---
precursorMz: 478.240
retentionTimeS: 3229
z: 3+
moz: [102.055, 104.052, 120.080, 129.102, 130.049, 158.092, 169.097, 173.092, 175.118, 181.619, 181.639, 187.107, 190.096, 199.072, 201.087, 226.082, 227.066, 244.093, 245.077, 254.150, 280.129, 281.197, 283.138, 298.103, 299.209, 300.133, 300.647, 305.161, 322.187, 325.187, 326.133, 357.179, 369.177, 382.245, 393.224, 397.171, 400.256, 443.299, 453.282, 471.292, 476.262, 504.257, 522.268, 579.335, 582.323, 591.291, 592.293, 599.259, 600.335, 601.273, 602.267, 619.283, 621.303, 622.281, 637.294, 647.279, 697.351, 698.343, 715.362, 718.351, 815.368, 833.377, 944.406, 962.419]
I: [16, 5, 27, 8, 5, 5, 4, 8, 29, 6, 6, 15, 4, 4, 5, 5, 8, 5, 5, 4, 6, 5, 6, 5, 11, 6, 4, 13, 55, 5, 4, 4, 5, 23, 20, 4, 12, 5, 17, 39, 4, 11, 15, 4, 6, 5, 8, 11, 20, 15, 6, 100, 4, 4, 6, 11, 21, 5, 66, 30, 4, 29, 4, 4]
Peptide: KGLTAEDVN(-17.03)EAFR (prob. 0.75)
Precursor neutral mass: 1431.698 Da
Annotated peaks:
m/z 102.055: imm(E)
m/z 120.080: imm(F)
m/z 158.092: y1-17
m/z 169.097: b2-17
m/z 173.092: internal-TA
m/z 175.118: y1
m/z 199.072: internal-N(-17.03)E-28
m/z 201.087: internal-AE
m/z 227.066: internal-N(-17.03)E
m/z 245.077: internal-ED
m/z 281.197: b3-18
m/z 298.103: internal-N(-17.03)EA
m/z 299.209: b3
m/z 305.161: y2-17
m/z 322.187: y2
m/z 326.133: internal-VN(-17.03)E
m/z 382.245: b4-18
m/z 393.224: y3
m/z 397.171: internal-VN(-17.03)EA
m/z 400.256: b4
m/z 443.299: a5
m/z 453.282: b5-18
m/z 471.292: b5
m/z 504.257: y4-18
m/z 522.268: y4
m/z 582.323: b6-18
m/z 600.335: b6
m/z 601.273: y5-18
m/z 619.283: y5
m/z 697.351: b7-18
m/z 715.362: b7
m/z 718.351: y6
m/z 815.368: y7-18
m/z 833.377: y7
m/z 944.406: y8-18
m/z 962.419: y8

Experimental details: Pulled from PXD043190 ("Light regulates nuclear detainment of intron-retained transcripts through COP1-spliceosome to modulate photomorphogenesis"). Sample from Arabidopsis thaliana. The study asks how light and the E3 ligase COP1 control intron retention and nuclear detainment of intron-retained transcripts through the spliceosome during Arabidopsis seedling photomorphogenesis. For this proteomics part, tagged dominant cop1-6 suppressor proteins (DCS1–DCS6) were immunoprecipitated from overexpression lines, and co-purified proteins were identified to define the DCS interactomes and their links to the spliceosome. Recorded for this sample: genotype: DCS2 overexpression (YFP tag); treatment: immunoprecipitation bait DCS2 (YFP tag). Peptides were produced with trypsin as the protease. The mass spectrometer used was Orbitrap Fusion, with HCD as the fragmentation method.